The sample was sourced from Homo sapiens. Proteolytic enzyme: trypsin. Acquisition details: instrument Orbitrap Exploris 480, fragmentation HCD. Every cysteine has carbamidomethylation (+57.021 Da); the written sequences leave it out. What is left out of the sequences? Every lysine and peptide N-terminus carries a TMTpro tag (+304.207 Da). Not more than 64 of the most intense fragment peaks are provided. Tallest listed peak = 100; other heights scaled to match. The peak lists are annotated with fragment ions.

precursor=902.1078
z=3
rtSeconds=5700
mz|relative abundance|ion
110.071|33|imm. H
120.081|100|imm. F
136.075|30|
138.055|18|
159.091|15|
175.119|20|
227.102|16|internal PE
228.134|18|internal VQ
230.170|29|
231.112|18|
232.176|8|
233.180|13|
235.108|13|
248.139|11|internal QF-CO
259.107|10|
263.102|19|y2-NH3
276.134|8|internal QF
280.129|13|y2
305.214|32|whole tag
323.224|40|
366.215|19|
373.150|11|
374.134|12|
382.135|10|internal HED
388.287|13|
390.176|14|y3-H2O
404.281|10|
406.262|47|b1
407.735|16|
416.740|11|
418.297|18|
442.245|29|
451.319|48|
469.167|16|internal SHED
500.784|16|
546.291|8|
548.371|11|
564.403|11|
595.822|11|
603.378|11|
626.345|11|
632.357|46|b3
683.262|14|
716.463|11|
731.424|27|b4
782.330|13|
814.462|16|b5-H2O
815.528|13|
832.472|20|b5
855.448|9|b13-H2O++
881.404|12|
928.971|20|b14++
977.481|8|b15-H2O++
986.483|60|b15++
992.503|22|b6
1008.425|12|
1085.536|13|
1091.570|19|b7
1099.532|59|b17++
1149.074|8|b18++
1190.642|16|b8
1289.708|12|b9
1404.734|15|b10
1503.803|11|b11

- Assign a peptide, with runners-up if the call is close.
  TPEVTCVVVDVSHEDPEVQFN
Certainty: 99%
Runners-up: none